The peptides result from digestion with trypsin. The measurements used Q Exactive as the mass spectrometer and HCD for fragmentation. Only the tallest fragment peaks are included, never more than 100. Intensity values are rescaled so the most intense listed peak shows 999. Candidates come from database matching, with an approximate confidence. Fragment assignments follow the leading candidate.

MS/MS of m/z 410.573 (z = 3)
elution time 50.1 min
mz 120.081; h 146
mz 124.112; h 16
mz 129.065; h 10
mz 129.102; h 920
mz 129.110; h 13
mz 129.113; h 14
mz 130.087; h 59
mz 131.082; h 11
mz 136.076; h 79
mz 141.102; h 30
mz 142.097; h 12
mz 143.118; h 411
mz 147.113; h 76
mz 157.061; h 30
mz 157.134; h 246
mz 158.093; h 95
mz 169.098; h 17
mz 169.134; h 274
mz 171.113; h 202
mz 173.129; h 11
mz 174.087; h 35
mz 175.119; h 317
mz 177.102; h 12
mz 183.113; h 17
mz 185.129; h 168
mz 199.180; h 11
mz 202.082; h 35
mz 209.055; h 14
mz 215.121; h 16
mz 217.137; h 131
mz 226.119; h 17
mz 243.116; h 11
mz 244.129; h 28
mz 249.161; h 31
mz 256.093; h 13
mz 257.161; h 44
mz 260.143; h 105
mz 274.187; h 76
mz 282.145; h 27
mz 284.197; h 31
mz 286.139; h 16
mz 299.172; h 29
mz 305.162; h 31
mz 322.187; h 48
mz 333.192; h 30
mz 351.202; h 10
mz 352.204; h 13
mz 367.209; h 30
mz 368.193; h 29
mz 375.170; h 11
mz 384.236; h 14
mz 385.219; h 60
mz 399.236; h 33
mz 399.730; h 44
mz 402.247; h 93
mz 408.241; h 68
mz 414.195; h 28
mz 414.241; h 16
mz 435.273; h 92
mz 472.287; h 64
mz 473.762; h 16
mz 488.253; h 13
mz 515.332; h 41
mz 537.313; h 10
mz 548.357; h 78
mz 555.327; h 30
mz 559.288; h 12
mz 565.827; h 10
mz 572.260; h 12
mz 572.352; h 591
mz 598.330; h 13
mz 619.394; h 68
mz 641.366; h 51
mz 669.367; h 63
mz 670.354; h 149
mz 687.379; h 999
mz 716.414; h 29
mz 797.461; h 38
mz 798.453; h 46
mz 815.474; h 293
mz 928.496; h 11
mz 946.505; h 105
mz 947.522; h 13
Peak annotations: y1 at 175.119, y2 at 274.187, y3 at 402.247, y4 at 515.332, y5 at 572.352, y6 at 687.379, y7 at 815.474, y7²⁺ at 408.241, y8²⁺ at 473.762, y10²⁺ at 565.827, b2 at 171.113, b3 at 284.197, y1-NH3 at 158.093, y2-NH3 at 257.161, y3-H2O at 384.236, y3-NH3 at 385.219, y5-NH3 at 555.327, y6-NH3 at 670.354, y7-NH3 at 798.453, y7-NH3²⁺ at 399.730, a2 at 143.118, int(AL-CO) at 157.134, int(AL) at 185.129, int(KN[Deamidated]) at 244.129, int(MK) at 260.143, int(N[Deamidated]GL) at 286.139, int(GLQ) at 299.172, int(MKN[Deamidated]) at 375.170, int(LMKN[Deamidated]) at 488.253, R immonium at 129.113
Proposed peptides:
1. VALMKN[Deamidated]GLQVR (99%)
Elemental formula: C53H96N16O15S | Intensity explained: 59% | Backbone bonds with an ion: 10 of 10 | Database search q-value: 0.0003 | Precursor neutral mass: 1228.697 Da | Residues the ladder does not order: none